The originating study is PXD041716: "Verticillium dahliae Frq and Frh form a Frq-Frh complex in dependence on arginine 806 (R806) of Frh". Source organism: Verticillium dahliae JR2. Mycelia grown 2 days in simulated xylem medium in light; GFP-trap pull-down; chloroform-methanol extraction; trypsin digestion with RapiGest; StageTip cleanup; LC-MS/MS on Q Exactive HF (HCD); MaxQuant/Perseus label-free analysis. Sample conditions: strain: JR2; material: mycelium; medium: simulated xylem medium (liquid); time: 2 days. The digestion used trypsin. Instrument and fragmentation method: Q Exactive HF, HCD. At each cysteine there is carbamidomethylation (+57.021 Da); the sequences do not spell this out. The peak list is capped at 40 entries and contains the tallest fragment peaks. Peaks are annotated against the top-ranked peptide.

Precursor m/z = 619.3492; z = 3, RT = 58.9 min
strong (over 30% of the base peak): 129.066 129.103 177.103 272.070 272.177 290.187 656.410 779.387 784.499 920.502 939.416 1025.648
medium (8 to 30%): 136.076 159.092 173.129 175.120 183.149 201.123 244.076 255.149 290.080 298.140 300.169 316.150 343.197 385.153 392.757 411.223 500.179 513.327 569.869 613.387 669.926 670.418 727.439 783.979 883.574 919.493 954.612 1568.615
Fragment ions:
175.12,y1 +R
656.41,y6
784.50,y7 +K
392.76,y7²⁺
883.57,y8 +V
954.61,y9 +A
1025.65,y10 +A
513.33,y10²⁺
569.87,y11²⁺ +I
613.39,y12²⁺ +S
669.93,y13²⁺ +L
727.44,y14²⁺ +D
783.98,y15²⁺ +L
290.08,b2 +EC
272.07,b2-H2O
385.15,b3-H2O
500.18,b4-H2O
173.13,internal LS-CO
201.12,internal LS
298.14,internal DLS-H2O
316.15,internal DLS
343.20,internal SIAA
Possible identities:
#1 ECLDLSIAAVKPGTLIR, near certain, 99%
Molecular formula: C81H142N22O25S; Precursor mass error: +1.1 ppm; Intensity explained: 52%; Bond coverage: 11 of 16; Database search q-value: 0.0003; From protein: Methionine aminopeptidase (BJF96_g1149, A0A2J8E7B5); Residues: 244-260; Observed mass: 1855.026 Da